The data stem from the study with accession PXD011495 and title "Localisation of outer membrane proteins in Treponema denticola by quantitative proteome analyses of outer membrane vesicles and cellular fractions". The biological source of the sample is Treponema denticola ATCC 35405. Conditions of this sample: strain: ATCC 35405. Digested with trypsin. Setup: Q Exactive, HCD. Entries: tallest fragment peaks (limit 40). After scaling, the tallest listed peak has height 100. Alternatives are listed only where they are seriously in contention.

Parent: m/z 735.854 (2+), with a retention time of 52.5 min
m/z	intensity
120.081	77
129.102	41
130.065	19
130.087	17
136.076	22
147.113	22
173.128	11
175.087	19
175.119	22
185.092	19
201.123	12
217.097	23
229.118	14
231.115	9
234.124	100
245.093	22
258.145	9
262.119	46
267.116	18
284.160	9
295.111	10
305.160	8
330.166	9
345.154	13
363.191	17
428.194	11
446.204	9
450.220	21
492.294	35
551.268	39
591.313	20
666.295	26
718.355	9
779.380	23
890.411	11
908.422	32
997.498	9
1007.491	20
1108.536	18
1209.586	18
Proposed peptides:
* NFTTVELDTSSEK 0.99
Mods: none
Elemental formula: C62H99N15O26
Calculated monoisotopic mass: 1469.6886 Da
Intensity explained: 69%
Bond coverage: 9 of 12
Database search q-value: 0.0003
Taxon: Treponema denticola
Measured neutral mass: 1469.693 Da
Order not fixed by the main ion series: N1-F2, S11-E12
Matched peaks:
ion	m/z
imm. F	120.08
y1-H2O+	129.10
y1-NH3+	130.09
y1+	147.11
int. TV-CO	173.13
int. TV	201.12
int. VE	229.12
a2+	234.12
b2-NH3+	245.09
y2-H2O+	258.15
b2+	262.12
int. TVE	330.17
b3-H2O+	345.15
y3+	363.19
b4-H2O+	446.20
y4+	450.22
y5+	551.27
y6+	666.30
y7+	779.38
y8-H2O+	890.41
y8+	908.42
y9+	1007.49
y11+	1209.59